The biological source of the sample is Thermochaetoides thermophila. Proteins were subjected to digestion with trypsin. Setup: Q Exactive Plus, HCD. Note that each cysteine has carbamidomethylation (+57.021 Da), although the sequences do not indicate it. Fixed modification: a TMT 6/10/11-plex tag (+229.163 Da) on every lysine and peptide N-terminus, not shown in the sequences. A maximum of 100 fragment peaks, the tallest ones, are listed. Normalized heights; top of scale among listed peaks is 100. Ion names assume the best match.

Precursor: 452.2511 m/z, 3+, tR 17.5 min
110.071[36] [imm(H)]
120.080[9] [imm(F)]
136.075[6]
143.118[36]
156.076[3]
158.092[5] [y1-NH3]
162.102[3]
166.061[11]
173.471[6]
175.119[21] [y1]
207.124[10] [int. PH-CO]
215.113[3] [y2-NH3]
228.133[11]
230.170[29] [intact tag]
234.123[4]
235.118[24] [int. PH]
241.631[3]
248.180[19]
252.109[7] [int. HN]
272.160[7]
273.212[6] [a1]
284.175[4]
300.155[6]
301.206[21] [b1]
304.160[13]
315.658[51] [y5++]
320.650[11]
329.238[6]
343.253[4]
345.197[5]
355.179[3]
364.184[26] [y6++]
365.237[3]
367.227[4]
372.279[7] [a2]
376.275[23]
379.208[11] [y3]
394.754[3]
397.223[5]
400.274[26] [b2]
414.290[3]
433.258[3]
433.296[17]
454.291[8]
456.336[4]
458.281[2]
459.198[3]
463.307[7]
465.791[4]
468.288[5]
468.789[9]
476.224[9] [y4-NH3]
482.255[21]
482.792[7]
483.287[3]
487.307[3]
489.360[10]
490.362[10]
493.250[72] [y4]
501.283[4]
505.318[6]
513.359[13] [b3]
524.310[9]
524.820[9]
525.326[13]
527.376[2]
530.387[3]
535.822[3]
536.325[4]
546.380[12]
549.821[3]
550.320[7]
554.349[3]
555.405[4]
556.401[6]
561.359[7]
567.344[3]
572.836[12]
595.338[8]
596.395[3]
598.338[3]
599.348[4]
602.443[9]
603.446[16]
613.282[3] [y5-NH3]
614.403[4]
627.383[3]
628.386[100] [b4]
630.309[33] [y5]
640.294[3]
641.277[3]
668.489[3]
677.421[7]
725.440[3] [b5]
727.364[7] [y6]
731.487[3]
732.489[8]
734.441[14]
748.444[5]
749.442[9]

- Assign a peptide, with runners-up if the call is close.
  AVLDPHNFGR
Probability: 99%

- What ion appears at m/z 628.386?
  It is b4 at m/z 628.386: the first 4 residues (AVLD), charge 1+.